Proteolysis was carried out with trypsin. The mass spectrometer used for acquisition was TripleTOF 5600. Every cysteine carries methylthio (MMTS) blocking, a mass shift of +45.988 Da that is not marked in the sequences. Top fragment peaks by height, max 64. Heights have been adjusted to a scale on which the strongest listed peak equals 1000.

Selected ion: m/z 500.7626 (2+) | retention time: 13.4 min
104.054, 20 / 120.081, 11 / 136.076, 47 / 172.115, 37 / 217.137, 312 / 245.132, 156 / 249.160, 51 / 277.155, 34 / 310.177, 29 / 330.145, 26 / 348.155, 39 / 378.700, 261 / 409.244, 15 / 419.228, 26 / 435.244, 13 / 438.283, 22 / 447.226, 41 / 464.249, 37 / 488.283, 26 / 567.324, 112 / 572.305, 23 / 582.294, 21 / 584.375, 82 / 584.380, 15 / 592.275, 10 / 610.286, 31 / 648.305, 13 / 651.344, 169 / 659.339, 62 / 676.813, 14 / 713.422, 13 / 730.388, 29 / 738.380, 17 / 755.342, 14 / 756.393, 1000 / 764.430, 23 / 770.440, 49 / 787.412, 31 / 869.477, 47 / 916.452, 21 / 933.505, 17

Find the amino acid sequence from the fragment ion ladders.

The precursor appears at m/z 500.7626 with charge 2+; its neutral mass is 999.511 Da.

y fragments, read from the C-terminus, starting with one water and one proton (19.018):
y2 310.177: +291.159 = a mass that would fit K + Y
y3 409.244: +99.067 = V
y4 572.305: +163.061 = Y
y5 659.339: +87.034 = S
y6 756.393: +97.054 = P
y7 869.477: +113.084 = L/I
Final y -> MH+: 131.04 = M

For the b series, read from the N-terminus and start from a proton (1.007):
b2 245.132: +244.125 = a mass that would fit F + P, or L/I + M
b(n) 592.275: +347.143 = a stretch that the mass alone does not identify
Final b -> MH+ less water: 390.23 = a stretch that the mass alone does not identify

Putting the steps together: MLPSYV[291.159 Da]. This is not a full sequence. Leu and Ile weigh the same, so both are written L.

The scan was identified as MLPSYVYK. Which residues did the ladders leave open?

The gap of 291.159 is YK, calculated 291.158.
Whole peptide: calculated 999.510 Da, measured 999.511.

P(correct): 0.99
What each peak is:
104.054,Imm-M
136.076,Imm-Y
217.137,a2
245.132,b2
310.177,y2
330.145,internal PSY-H2O
348.155,internal PSY
378.700,y6(2+)
409.244,y3
435.244,y7(2+)
447.226,internal PSYV
572.305,y4
592.275,b5
610.286,internal PSYVY
659.339,y5
738.380,y6-H2O
756.393,y6
869.477,y7